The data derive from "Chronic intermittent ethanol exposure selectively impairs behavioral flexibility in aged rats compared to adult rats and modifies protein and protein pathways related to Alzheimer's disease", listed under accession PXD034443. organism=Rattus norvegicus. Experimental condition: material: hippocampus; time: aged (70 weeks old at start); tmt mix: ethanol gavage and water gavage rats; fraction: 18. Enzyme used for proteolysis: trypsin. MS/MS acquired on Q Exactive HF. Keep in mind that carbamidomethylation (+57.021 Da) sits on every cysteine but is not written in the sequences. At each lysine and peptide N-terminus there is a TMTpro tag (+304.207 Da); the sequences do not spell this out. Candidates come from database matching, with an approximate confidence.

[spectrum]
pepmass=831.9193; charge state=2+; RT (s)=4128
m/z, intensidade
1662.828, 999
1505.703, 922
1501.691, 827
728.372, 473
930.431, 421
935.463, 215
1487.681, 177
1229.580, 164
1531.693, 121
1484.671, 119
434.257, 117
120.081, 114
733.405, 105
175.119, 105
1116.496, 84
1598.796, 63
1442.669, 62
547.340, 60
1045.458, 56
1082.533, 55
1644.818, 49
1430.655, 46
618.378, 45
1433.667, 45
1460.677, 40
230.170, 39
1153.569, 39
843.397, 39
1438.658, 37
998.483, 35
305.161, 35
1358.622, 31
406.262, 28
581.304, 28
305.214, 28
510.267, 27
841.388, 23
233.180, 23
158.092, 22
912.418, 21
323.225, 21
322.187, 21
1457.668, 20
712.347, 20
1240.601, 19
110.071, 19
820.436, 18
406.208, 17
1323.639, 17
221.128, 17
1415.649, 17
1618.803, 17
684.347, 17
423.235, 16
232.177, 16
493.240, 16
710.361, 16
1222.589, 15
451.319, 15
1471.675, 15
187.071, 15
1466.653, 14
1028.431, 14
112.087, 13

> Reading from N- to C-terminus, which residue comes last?
Residue: arginine (R).

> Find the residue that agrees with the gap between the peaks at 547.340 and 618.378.
Peak-to-peak difference 71.038; matches alanine (A), residue mass 71.037.

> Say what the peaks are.
  175.12 y1 +R
  322.19 y2 +F
  423.24 y3 +T
  510.27 y4 +S
  581.30 y5 +A
  728.37 y6 +F
  843.40 y7 +D
  930.43 y8 +S
  1045.46 y9 +D
  1116.50 y10 +A
  1229.58 y11 +L
  434.26 b1 +E
  547.34 b2 +L
  618.38 b3 +A
  733.41 b4 +D
  820.44 b5 +S
  935.46 b6 +D
  1082.53 b7 +F
  1153.57 b8 +A
  1240.60 b9 +S
  158.09 y1-NH3
  305.16 y2-NH3
  406.21 y3-NH3
  493.24 y4-NH3
  710.36 y6-H2O
  912.42 y8-H2O
  1028.43 y9-NH3
  1222.59 b9-H2O
  1323.64 b10-H2O
  406.26 a1
  1662.83 parent
  112.09 imm. R-NH3
  120.08 imm. F
  305.21 intact tag

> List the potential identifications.
ELADSDFASTFR 0.99

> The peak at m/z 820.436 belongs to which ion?
The ion at m/z 820.436 is b5, corresponding to the first 5 residues (ELADS), charge 1+.

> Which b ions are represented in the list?
b1, b2, b3, b4, b5, b6, b7, b8 and b9.

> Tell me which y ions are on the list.
y1, y2, y3, y4, y5, y6, y7, y8, y9, y10 and y11.